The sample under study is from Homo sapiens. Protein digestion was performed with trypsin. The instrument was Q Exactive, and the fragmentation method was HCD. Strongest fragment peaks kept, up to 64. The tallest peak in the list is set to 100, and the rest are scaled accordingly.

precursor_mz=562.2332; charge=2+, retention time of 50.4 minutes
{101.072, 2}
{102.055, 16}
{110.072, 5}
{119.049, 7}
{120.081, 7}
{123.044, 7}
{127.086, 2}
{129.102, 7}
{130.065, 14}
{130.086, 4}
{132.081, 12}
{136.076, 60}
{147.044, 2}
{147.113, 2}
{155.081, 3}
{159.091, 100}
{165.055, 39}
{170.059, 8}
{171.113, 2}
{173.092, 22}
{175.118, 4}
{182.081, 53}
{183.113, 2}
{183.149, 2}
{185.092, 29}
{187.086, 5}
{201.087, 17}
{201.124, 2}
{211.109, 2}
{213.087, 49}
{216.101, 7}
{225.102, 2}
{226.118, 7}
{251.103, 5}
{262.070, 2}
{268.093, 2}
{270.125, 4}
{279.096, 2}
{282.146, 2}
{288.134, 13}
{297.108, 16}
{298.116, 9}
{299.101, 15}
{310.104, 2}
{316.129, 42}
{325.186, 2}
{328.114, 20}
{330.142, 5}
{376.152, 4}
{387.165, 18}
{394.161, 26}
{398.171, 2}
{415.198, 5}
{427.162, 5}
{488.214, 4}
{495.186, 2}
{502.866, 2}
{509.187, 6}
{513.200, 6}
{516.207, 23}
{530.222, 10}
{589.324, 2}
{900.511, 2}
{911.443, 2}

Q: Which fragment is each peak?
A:
182.081  y1
297.108  y2
394.161  y3
509.187  y4
201.087  b2
387.165  b3
516.207  b4
279.096  y2-H2O
376.152  y3-H2O
173.092  a2
488.214  a4
185.092  internal-DP-CO
213.087  internal-DP
288.134  internal-EW-CO
298.116  internal-EW-H2O
316.129  internal-EW
328.114  internal-DPD
415.198  internal-WEV
530.222  internal-WEVD
102.055  Imm-E
136.076  Imm-Y
159.091  Imm-W

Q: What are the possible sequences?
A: AEWEVDPDY - 99%